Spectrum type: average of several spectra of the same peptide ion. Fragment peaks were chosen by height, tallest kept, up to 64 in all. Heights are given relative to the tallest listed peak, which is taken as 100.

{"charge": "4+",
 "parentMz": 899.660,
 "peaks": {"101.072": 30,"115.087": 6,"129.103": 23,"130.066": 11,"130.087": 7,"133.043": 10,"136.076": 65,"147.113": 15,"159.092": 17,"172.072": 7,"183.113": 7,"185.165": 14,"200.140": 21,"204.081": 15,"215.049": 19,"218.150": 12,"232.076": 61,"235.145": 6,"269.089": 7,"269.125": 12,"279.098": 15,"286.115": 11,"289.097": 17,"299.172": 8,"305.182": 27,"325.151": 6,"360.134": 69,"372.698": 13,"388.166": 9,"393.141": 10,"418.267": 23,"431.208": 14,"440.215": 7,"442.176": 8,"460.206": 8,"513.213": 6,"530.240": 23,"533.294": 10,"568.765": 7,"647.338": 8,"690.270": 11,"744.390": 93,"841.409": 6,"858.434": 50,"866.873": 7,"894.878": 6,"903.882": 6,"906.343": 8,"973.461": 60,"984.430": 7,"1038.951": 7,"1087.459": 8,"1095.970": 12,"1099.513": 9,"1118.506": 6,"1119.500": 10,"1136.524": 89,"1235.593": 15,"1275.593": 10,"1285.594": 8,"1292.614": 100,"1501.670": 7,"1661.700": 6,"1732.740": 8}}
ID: AC[+57.0215]QVAC[+57.0215]SEWNDIRDTVGNNIGVYDNPNDLSAK
How sure: 0.99
Modifications: carbamidomethylation on C2 and carbamidomethylation on C6
Bonds covered: 20 of 31
Taxon: Escherichia coli
Order not fixed by the main ion series: A1-C2, V4-A5, S7-E8, W9-T15, V16-N18
Fragment annotation:
- immonium Q, 101.072
- y1-H2O, 129.103
- y1-NH3, 130.087
- immonium C(cam), 133.043
- immonium Y, 136.076
- y1, 147.113
- immonium W, 159.092
- GN internal, 172.072
- y2-H2O, 200.140
- a2, 204.081
- y2, 218.150
- b2, 232.076
- YD internal, 279.098
- GNN internal, 286.115
- C[+57.0215]Q internal, 289.097
- QVA internal, 299.172
- y3, 305.182
- b3, 360.134
- y7(2+), 372.698
- C[+57.0215]QV internal, 388.166
- YDN internal, 393.141
- y4, 418.267
- PNDL internal, 440.215
- b4-NH3, 442.176
- b5-NH3, 513.213
- b5, 530.240
- y5, 533.294
- y10(2+), 568.765
- y6, 647.338
- b6, 690.270
- y7, 744.390
- y8-NH3, 841.409
- y8, 858.434
- b15-H2O(2+), 894.878
- b15(2+), 903.882
- b8, 906.343
- y9, 973.461
- b18(2+), 1038.951
- b19-NH3(2+), 1087.459
- b19(2+), 1095.970
- y10-H2O, 1118.506
- y10-NH3, 1119.500
- y10, 1136.524
- y11, 1235.593
- y12-NH3, 1275.593
- y12, 1292.614

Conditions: The sample under study is from Escherichia coli. Fragmentation type: HCD.